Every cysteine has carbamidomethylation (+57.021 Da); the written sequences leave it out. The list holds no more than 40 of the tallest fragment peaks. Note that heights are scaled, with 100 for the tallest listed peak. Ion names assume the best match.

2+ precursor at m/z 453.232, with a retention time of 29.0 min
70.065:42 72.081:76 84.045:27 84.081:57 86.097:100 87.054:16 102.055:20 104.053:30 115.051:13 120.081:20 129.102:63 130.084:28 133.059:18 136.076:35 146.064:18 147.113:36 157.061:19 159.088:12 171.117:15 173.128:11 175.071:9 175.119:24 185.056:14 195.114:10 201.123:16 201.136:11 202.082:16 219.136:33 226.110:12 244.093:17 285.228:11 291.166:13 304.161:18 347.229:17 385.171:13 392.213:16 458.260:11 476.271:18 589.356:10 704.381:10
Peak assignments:
immonium E-H2O 84.045
immonium K-NH3 84.081
immonium L/I 86.097
immonium N 87.054
immonium E 102.055
y1-H2O 129.102
y1-NH3 130.084
y1 147.113
b2-NH3 185.056
b2 202.082
y3 347.229
y4-H2O 458.260
y4 476.271
y5 589.356
y6 704.381
Likeliest peptide: SNDLESLK - near certain, 99%
Modified residues: none; Calculated mass: 904.4502 Da; Share of listed intensity explained: 46%; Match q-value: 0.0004; Protein: PDZ domain-containing protein (LOC112284013, A0A2K1L9U7); Position in protein: 87-94; Observed mass: 904.449 Da; Order not fixed by the main ion series: S1-N2, S6-L7

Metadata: Protein digestion was performed with trypsin. The instrument was Q Exactive.